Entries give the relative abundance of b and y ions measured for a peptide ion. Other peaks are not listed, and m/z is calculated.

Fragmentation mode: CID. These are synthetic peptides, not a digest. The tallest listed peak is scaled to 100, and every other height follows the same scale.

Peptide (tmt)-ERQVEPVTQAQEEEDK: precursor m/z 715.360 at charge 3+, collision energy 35
    (258.161 : 6) b(2)(2+)
    (262.140 : 15) y(2)
    (322.190 : 8) b(3)(2+)
    (359.213 : 9) b(1)
    (371.724 : 12) b(4)(2+)
    (389.167 : 29) y(6)(2+)
    (391.182 : 8) y(3)
    (424.685 : 2) y(7)(2+)
    (436.245 : 58) b(5)(2+)
    (484.772 : 26) b(6)(2+)
    (488.715 : 6) y(8)(2+)
    (515.314 : 9) b(2)
    (520.225 : 26) y(4)
    (534.306 : 27) b(7)(2+)
    (539.238 : 5) y(9)(2+)
    (584.830 : 20) b(8)(2+)
    (588.773 : 8) y(10)(2+)
    (637.299 : 12) y(11)(2+)
    (643.372 : 15) b(3)
    (649.268 : 62) y(5)
    (684.378 : 59) b(10)(2+)
    (701.820 : 30) y(12)(2+)
    (742.441 : 12) b(4)
    (748.407 : 53) b(11)(2+)
    (751.354 : 6) y(13)(2+)
    (777.326 : 6) y(6)
    (812.928 : 64) b(12)(2+)
    (815.384 : 6) y(14)(2+)
    (848.363 : 20) y(7)
    (871.484 : 29) b(5)
    (877.450 : 65) b(13)(2+)
    (893.434 : 11) y(15)(2+)
    (941.971 : 92) b(14)(2+)
    (968.536 : 3) b(6)
    (976.422 : 6) y(8)
    (999.484 : 100) b(15)(2+)
    (1067.605 : 9) b(7)
    (1077.469 : 17) y(9)
    (1168.652 : 5) b(8)
    (1176.538 : 2) y(10)
    (1273.591 : 30) y(11)
    (1296.711 : 2) b(9)
    (1367.748 : 3) b(10)

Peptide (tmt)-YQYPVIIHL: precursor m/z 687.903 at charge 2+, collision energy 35
    (269.161 : 28) y(2)
    (382.245 : 10) y(3)
    (393.234 : 2) b(1)
    (495.329 : 4) y(4)
    (521.292 : 10) b(2)
    (594.397 : 1) y(5)
    (622.355 : 86) b(8)(2+)
    (691.450 : 2) y(6)
    (854.513 : 1) y(7)
    (880.477 : 33) b(5)
    (993.561 : 59) b(6)
    (1106.645 : 100) b(7)

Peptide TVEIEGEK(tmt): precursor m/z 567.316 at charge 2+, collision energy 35
    (201.123 : 17) b(2)
    (330.166 : 38) b(3)
    (346.195 : 4) y(4)(2+)
    (376.276 : 84) y(1)
    (402.737 : 8) y(5)(2+)
    (443.250 : 39) b(4)
    (467.258 : 63) y(6)(2+)
    (505.318 : 36) y(2)
    (516.792 : 2) y(7)(2+)
    (562.340 : 100) y(3)
    (572.293 : 2) b(5)
    (629.314 : 18) b(6)
    (691.382 : 81) y(4)
    (758.357 : 30) b(7)
    (804.466 : 47) y(5)
    (933.509 : 31) y(6)

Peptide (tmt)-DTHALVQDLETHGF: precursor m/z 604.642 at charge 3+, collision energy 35
    (223.108 : 1) y(2)
    (292.156 : 54) b(3)(2+)
    (327.674 : 94) b(4)(2+)
    (345.197 : 24) b(1)
    (360.167 : 7) y(3)
    (384.216 : 100) b(5)(2+)
    (433.750 : 40) b(6)(2+)
    (446.245 : 8) b(2)
    (461.214 : 15) y(4)
    (473.717 : 6) y(8)(2+)
    (497.780 : 38) b(7)(2+)
    (523.251 : 7) y(9)(2+)
    (555.293 : 51) b(8)(2+)
    (579.793 : 3) y(10)(2+)
    (583.304 : 26) b(3)
    (590.257 : 17) y(5)
    (611.835 : 9) b(9)(2+)
    (654.341 : 22) b(4)
    (676.356 : 36) b(10)(2+)
    (703.341 : 20) y(6)
    (726.880 : 16) b(11)(2+)
    (734.365 : 19) y(13)(2+)
    (767.425 : 16) b(5)
    (795.410 : 4) b(12)(2+)
    (818.368 : 40) y(7)
    (823.920 : 3) b(13)(2+)
    (866.493 : 14) b(6)
    (946.427 : 37) y(8)
    (994.552 : 1) b(7)
    (1045.495 : 27) y(9)
    (1158.579 : 8) y(10)
    (1229.616 : 3) y(11)

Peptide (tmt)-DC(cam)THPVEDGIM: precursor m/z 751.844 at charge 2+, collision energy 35
    (345.197 : 2) b(1)
    (420.697 : 1) b(5)(2+)
    (470.231 : 11) b(6)(2+)
    (534.753 : 16) b(7)(2+)
    (564.233 : 1) y(5)
    (592.266 : 38) b(8)(2+)
    (606.275 : 4) b(3)
    (620.777 : 100) b(9)(2+)
    (663.302 : 54) y(6)
    (677.319 : 47) b(10)(2+)
    (760.355 : 5) y(7)
    (939.456 : 10) b(6)
    (1068.498 : 1) b(7)
    (1158.492 : 1) y(10)

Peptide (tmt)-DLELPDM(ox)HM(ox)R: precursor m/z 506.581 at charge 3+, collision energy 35
    (175.119 : 5) y(1)
    (230.110 : 13) y(3)(2+)
    (303.628 : 24) y(4)(2+)
    (322.154 : 13) y(2)
    (345.197 : 11) b(1)
    (361.141 : 3) y(5)(2+)
    (409.668 : 82) y(6)(2+)
    (458.281 : 26) b(2)
    (459.213 : 11) y(3)
    (466.210 : 74) y(7)(2+)
    (587.324 : 100) b(3)
    (598.795 : 13) b(8)(2+)
    (606.249 : 11) y(4)
    (672.312 : 16) b(9)(2+)
    (700.408 : 82) b(4)
    (721.276 : 11) y(5)
    (818.328 : 24) y(6)
    (912.488 : 13) b(6)

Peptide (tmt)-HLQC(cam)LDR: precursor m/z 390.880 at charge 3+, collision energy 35
    (175.119 : 27) y(1)
    (184.118 : 4) b(1)(2+)
    (240.660 : 6) b(2)(2+)
    (282.134 : 8) y(4)(2+)
    (290.146 : 38) y(2)
    (304.690 : 64) b(3)(2+)
    (346.163 : 10) y(5)(2+)
    (367.229 : 91) b(1)
    (384.705 : 41) b(4)(2+)
    (402.705 : 12) y(6)(2+)
    (403.230 : 34) y(3)
    (441.247 : 4) b(5)(2+)
    (480.313 : 47) b(2)
    (498.760 : 40) b(6)(2+)
    (563.261 : 100) y(4)
    (608.372 : 15) b(3)
    (691.319 : 12) y(5)
    (804.403 : 1) y(6)

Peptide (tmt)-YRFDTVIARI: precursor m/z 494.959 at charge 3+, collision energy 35
    (275.171 : 4) b(2)(2+)
    (359.240 : 4) y(3)
    (406.219 : 100) b(4)(2+)
    (456.742 : 6) b(5)(2+)
    (472.324 : 8) y(4)
    (506.277 : 3) b(6)(2+)
    (562.819 : 5) b(7)(2+)
    (571.393 : 5) y(5)
    (598.337 : 8) b(8)(2+)
    (672.440 : 31) y(6)

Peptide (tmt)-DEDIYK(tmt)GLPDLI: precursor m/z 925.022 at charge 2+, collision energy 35
    (345.197 : 2) b(1)
    (457.266 : 2) y(4)
    (474.240 : 2) b(2)
    (589.267 : 16) b(3)
    (611.840 : 8) b(6)(2+)
    (640.350 : 10) b(7)(2+)
    (696.892 : 44) b(8)(2+)
    (702.351 : 3) b(4)
    (745.419 : 2) b(9)(2+)
    (802.932 : 100) b(10)(2+)
    (859.474 : 24) b(11)(2+)
    (865.414 : 3) b(5)
    (984.629 : 2) y(7)
    (1147.692 : 3) y(8)
    (1222.672 : 3) b(6)
    (1260.776 : 9) y(9)
    (1279.693 : 2) b(7)
    (1375.803 : 2) y(10)
    (1392.777 : 8) b(8)
    (1504.846 : 2) y(11)